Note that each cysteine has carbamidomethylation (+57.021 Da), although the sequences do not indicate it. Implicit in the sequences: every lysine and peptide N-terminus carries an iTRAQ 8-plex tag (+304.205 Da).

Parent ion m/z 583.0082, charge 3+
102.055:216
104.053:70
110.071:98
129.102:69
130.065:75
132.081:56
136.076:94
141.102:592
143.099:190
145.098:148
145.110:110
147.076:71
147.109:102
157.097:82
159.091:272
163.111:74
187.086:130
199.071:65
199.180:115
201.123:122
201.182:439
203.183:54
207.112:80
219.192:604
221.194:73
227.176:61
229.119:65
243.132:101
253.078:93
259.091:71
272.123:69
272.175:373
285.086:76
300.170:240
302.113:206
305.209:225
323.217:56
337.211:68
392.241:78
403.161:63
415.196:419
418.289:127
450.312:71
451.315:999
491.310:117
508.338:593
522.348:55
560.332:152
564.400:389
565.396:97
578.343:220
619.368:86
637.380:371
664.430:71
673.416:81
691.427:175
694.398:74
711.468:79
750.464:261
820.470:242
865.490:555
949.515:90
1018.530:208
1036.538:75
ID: SVSLEESFIK, 99%
Calculated mass: 1746.0025 Da
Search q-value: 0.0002
Cleavage: one end was not made by the enzyme
Assignments: 451.315 (y1 +K) | 564.400 (y2 +I) | 711.468 (y3 +F) | 392.241 (b1 +S) | 491.310 (b2 +V) | 578.343 (b3 +S) | 691.427 (b4 +L) | 820.470 (b5 +E) | 949.515 (b6 +E) | 1036.538 (b7 +S) | 560.332 (b3-18) | 673.416 (b4-18) | 1018.530 (b7-18) | 102.055 (imm E) | 305.209 (cleaved tag)

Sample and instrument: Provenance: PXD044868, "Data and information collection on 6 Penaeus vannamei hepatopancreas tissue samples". Biological source: Penaeus vannamei. Proteolytic enzyme: trypsin. Acquired on Q Exactive HF.